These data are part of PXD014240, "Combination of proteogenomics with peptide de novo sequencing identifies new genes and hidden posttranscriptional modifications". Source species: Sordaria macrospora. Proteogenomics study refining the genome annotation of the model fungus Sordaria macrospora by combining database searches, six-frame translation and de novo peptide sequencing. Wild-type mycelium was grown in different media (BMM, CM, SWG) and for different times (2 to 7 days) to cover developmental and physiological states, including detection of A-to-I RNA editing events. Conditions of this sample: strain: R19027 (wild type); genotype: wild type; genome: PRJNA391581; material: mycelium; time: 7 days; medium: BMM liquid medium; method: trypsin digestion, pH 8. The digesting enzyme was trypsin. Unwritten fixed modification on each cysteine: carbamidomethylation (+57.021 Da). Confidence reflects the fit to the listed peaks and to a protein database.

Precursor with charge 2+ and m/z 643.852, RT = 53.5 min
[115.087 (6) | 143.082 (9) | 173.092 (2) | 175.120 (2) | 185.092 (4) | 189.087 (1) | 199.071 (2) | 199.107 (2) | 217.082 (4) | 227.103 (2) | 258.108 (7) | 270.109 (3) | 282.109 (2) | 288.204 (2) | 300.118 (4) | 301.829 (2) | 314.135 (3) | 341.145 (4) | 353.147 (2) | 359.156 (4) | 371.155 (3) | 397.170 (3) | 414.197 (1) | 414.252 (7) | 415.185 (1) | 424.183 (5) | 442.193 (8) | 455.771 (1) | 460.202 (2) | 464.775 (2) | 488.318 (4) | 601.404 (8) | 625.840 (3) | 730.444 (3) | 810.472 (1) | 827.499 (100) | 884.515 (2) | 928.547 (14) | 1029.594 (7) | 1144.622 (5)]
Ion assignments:
ion	m/z
y1	175.120
y2	288.204
y4	488.318
y5	601.404
y6	730.444
y7	827.499
y7 2+	414.252
y8	928.547
y8 2+	464.775
y9	1029.594
y10	1144.622
b2	143.082
b3	258.108
b4	359.156
b5	460.202
y7-NH3	810.472
y8-H2O 2+	455.771
b4-H2O	341.145
b5-H2O	442.193
a2	115.087
DT-CO internal	189.087
DT-H2O internal	199.071
TP internal	199.107
DT internal	217.082
PE internal	227.103
DTTP internal	415.185
Putative peptide: AADTTPELSILR, probability 99%
Modified residues: none | Calculated mass: 1285.6878 Da | Backbone bonds with an ion: 9 of 11 | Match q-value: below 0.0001 | Protein: glucokinase (SMACR_01265, A0A8S8ZXR2) | Termini: one end was not made by the enzyme